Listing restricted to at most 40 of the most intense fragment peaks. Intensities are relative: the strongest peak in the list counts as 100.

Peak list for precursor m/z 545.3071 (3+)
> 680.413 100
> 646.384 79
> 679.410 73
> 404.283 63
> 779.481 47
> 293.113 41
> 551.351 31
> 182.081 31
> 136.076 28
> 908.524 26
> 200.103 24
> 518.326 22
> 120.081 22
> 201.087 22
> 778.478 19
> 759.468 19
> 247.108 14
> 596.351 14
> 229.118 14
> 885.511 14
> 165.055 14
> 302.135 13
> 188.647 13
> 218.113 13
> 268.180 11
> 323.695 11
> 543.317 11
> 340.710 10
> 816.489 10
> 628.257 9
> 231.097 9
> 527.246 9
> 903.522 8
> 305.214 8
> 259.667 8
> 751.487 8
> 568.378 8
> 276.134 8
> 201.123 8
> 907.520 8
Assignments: 200.103: y2-18, 201.087: y2-17, 218.113: y2, 302.135: internal TEA, 305.214: cleaved tag, 404.283: b1, 518.326: b2, 646.384: b3, 759.468: b4, 816.489: b5, 885.511: b6-18, 903.522: b6
Rank 1: [+304.2071]-VNQIGSVTEAIQA, 0.99
Error: -0.8 ppm
Explained intensity: 33%
Bonds covered: 7 of 12
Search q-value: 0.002
Source protein: Gamma-enolase (Eno2, P17183)
Protein positions: 344-356
Protein's organism: Mus musculus
Termini: one end was not made by the enzyme
Residues the ladder does not order: V7-I11, Q12-A13

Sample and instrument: Sampled organism(s): Mus musculus. Streptavidin bead enrichment of biotinylated proteins, on-bead trypsin digestion, TMTpro labelling, pooling, high-pH reversed-phase fractionation (6 or 12 fractions); nanoLC on Accucore C18 with FAIMS on Orbitrap Exploris 480 or Ascend, HCD MS2. Sample details: extract: streptavidin-enriched biotinylated proteins; fraction: fraction 4. Digestion: trypsin. The data were collected using HCD fragmentation.